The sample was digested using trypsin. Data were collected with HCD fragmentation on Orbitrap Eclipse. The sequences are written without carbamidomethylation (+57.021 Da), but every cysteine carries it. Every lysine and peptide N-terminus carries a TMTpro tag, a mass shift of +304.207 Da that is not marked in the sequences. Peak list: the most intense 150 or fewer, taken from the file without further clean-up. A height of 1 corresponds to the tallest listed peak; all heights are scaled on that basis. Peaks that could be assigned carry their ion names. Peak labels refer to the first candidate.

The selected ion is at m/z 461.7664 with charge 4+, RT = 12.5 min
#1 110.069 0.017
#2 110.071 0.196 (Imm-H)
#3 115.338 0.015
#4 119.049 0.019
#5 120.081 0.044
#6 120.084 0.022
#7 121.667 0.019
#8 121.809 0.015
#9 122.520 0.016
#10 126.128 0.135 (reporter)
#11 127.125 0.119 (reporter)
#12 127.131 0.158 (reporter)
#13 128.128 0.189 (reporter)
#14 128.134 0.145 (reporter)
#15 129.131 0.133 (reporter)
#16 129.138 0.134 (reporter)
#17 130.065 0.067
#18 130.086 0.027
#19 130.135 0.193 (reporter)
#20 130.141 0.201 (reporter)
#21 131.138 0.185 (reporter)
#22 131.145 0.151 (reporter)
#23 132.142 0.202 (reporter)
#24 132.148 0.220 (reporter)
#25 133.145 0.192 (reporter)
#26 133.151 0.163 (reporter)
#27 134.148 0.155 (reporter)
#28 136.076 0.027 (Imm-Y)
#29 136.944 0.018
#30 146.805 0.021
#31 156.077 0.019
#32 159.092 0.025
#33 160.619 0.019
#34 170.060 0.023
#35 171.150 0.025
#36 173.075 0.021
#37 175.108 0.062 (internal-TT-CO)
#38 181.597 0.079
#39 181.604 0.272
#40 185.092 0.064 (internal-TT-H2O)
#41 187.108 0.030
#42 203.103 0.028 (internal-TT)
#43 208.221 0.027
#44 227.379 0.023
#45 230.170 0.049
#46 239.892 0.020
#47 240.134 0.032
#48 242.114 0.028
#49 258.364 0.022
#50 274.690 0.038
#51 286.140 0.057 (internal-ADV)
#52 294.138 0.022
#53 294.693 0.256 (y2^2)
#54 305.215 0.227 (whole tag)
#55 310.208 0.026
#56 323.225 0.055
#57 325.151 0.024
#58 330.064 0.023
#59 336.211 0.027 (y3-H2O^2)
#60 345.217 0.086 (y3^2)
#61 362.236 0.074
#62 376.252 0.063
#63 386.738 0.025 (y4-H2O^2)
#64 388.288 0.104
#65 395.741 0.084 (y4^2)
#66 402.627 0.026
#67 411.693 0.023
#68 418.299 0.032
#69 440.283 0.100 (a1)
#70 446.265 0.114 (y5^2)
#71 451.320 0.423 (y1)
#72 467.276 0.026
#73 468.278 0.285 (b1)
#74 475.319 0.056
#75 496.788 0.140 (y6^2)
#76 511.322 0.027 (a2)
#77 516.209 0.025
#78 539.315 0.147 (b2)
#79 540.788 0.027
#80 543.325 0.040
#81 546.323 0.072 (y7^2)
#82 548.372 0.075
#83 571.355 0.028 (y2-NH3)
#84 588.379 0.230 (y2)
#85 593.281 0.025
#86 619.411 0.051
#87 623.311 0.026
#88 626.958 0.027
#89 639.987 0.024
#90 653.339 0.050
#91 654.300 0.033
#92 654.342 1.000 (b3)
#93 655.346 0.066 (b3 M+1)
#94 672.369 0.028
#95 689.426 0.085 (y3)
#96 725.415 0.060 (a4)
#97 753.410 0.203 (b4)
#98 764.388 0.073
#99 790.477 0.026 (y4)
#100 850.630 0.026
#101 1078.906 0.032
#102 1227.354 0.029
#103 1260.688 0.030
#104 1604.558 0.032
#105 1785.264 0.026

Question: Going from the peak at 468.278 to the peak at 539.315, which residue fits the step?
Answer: The distance between the peaks is 71.037, which fits the residue mass of alanine (A), 71.037.

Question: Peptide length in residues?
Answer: Length: 11 residues.

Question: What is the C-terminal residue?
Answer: K (lysine).

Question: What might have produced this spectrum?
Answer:
1. YADVVTTTTHK (prob. 99%)

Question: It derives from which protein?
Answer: Serine hydroxymethyltransferase, mitochondrial (Shmt2, Q9CZN7), residues 270 to 280.

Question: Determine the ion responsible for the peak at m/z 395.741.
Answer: The annotation at m/z 395.741 is y4^2, which stands for the last 4 residues (TTHK), charge 2+.

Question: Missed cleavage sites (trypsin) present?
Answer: No.

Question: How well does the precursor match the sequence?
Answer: m/z calculated: 461.7657. Resulting error: +1.5 ppm.